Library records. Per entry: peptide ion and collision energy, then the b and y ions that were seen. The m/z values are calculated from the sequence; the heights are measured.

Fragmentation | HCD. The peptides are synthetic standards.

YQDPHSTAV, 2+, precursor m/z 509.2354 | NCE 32
118.0863: 220 y1
189.1234: 180 y2
290.1711: 30 y3
292.1292: 390 b2
321.1375: 20 b5++
364.6536: 20 b6++
407.1561: 200 b3
415.1774: 30 b7++
450.6960: 20 b8++
514.2620: 420 y5
611.3148: 1000 y6
641.2678: 40 b5
726.3417: 220 y7
728.2998: 30 b6
829.3475: 50 b7
854.4003: 280 y8
900.3846: 60 b8

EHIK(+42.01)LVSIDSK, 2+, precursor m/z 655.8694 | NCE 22
147.1128: 120 y1
234.1448: 800 y2
267.1088: 850 b2
349.1718: 260 y3
380.1928: 460 b3
462.2558: 100 y4
522.8186: 170 y9++
549.2878: 820 y5
550.2984: 320 b4
591.3481: 350 y10++
648.3563: 540 y6
663.3824: 220 b5
761.4404: 500 y7
762.4509: 480 b6
849.4829: 70 b7
931.5459: 800 y8
962.5670: 70 b8
1044.6299: 1000 y9
1077.5939: 450 b9
1164.6259: 60 b10

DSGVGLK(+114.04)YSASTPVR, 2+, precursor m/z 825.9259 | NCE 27
175.1190: 80 y1
203.0663: 20 b2
260.0877: 170 b3
359.1561: 120 b4
371.2401: 310 y3
416.1776: 150 b5
472.2878: 130 y4
511.2511: 70 b9++
529.2617: 170 b6
559.3198: 210 y5
561.7988: 170 y9++
618.3408: 120 y10++
630.3569: 210 y6
646.8515: 410 y11++
696.3857: 150 y12++
717.3890: 600 y7
724.8964: 220 y13++
768.4125: 120 y14++
771.3995: 230 b7
880.4523: 1000 y8
934.4629: 90 b8
1021.4949: 40 b9
1092.5320: 40 b10
1122.5902: 550 y9
1179.5641: 20 b11
1235.6743: 120 y10
1280.6117: 40 b12
1292.6957: 550 y11
1391.7642: 10 y12
1476.7329: 10 b14

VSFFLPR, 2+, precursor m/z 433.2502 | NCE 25
175.1190: 20 y1
187.1077: 360 b2
272.1717: 170 y2
334.1761: 30 b3
340.2000: 240 y5++
383.7159: 20 y6++
385.2558: 400 y3
481.2445: 10 b4
532.3242: 780 y4
679.3926: 1000 y5
766.4246: 800 y6

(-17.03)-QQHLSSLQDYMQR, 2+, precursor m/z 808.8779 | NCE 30
175.1190: 170 y1
240.0979: 30 b2
303.1775: 50 y2
377.1568: 920 b3
434.2180: 80 y3
453.2274: 20 b8++
490.2408: 410 b4
577.2729: 230 b5
597.2814: 310 y4
664.3049: 70 b6
689.3326: 220 y11++
712.3083: 170 y5
777.3890: 90 b7
840.3669: 230 y6
905.4476: 60 b8
953.4509: 180 y7
1020.4745: 110 b9
1040.4829: 350 y8
1127.5150: 1000 y9
1183.5378: 40 b10
1240.5990: 330 y10

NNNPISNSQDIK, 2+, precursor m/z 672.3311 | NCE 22
147.1128: 177 y1
229.0931: 912 b2
260.1969: 147 y2
343.1360: 441 b3
375.2238: 88 y3
440.1888: 59 b4
501.2667: 147 y9++
503.2824: 59 y4
553.2729: 118 b5
558.2882: 294 y10++
590.3144: 118 y5
615.3097: 59 y11++
640.3049: 59 b6
704.3574: 118 y6
791.3893: 353 y7
904.4734: 88 y8
1001.5262: 1000 y9
1084.4653: 59 b10
1115.5691: 206 y10
1197.5494: 29 b11

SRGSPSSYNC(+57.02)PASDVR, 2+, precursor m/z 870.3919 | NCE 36
175.1190: 180 y1
244.1404: 40 b2
274.1874: 1000 y2
301.1619: 20 b3
388.1939: 50 b4
389.2143: 20 y3
548.7275: 10 b10++
644.3362: 90 y6
659.3107: 20 b7
676.7986: 50 y12++
804.3669: 60 y7
918.4098: 50 y8
936.4170: 50 b9
1096.4476: 90 b10
1168.5051: 20 y10
1352.5900: 70 y12
1466.5964: 310 b14
1496.6434: 30 y14

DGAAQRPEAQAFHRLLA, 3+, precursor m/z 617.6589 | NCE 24
173.0557: 400 b2
203.1390: 200 y2
244.0928: 400 b3
305.1952: 200 y5++
414.2480: 200 y7++
512.7440: 400 b10++
548.2625: 600 b11++
599.2896: 600 b6
609.3831: 400 y5
704.8940: 200 y12++
756.4515: 600 y6
768.9233: 800 y13++
804.4419: 1000 y14++
827.4886: 400 y7
896.4221: 200 b9

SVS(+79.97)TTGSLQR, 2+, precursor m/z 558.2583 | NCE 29
175.1190: 360 y1
187.1077: 460 b2
303.1775: 130 y2
354.1061: 110 b3
416.2616: 80 y3
503.2936: 170 y4
560.3151: 1000 y5
661.3628: 860 y6
762.4105: 530 y7
929.4088: 710 y8

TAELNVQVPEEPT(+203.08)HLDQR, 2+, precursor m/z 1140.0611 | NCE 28
173.0921: 50 b2
175.1190: 20 y1
302.1347: 220 b3
303.1775: 550 y2
415.2187: 100 b4
418.2045: 100 y3
529.2617: 190 b5
531.2885: 70 y4
628.3301: 360 b6
668.3475: 80 y5
712.8362: 20 y10++
756.3887: 240 b7
855.4570: 430 b8
989.4974: 10 y15++
1069.5272: 200 y7
1198.5698: 70 y8
1424.6652: 1000 y10
1523.7336: 130 y11
1651.7922: 90 y12
1750.8606: 20 y13

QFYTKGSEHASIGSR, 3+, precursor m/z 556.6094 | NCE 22
175.1190: 40 y1
276.1343: 210 b2
319.1725: 100 y3
364.1959: 120 y7++
428.7172: 20 y8++
432.2565: 60 y4
439.1976: 60 b3
472.2332: 20 y9++
500.7440: 190 y10++
519.2885: 350 y5
539.7513: 130 b9++
564.7914: 170 y11++
575.2698: 150 b10++
590.3256: 320 y6
615.3153: 290 y12++
618.7858: 30 b11++
696.8469: 1000 y13++
703.8386: 20 b13++
770.3812: 150 y14++

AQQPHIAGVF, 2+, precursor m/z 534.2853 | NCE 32
166.0863: 1000 y1
200.1030: 460 b2
265.1547: 60 y2
322.1818: 30 y6++
328.1616: 110 b3
338.1823: 20 b6++
393.2133: 30 y4
402.2116: 50 b8++
506.2973: 20 y5
562.2732: 140 b5
643.3562: 180 y6
675.3573: 200 b6
740.4090: 250 y7
746.3944: 110 b7
803.4158: 480 b8
868.4676: 100 y8
902.4843: 320 b9